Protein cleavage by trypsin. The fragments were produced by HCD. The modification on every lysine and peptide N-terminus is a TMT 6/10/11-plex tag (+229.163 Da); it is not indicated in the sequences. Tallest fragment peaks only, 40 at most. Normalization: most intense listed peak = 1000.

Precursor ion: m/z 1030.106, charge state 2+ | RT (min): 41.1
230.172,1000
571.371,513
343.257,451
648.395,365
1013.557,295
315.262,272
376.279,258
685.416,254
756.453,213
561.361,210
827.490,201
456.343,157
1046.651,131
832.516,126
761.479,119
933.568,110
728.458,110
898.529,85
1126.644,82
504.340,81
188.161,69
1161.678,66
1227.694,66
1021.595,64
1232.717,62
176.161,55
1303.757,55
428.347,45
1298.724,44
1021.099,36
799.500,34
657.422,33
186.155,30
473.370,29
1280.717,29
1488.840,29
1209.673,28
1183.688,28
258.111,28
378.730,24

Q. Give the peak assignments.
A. 376.279 y1, 504.340 y2, 561.361 y3, 648.395 y4, 761.479 y5, 832.516 y6, 933.568 y7, 1046.651 y8, 1161.678 y9, 1232.717 y10, 1303.757 y11, 1488.840 y13, 343.257 b1, 456.343 b2, 571.371 b3, 685.416 b4, 756.453 b5, 827.490 b6, 898.529 b7, 1013.557 b8, 1126.644 b9, 1227.694 b10, 1298.724 b11, 1209.673 b10-H2O, 1280.717 b11-H2O, 315.262 a1, 428.347 a2, 657.422 a4, 728.458 a5, 799.500 a6, 1021.099 p-H2O++, 1021.595 p-NH3++, 258.111 internal AAD, 230.172 whole tag

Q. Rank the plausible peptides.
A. LLDNAAADLTAISGQK [0.99]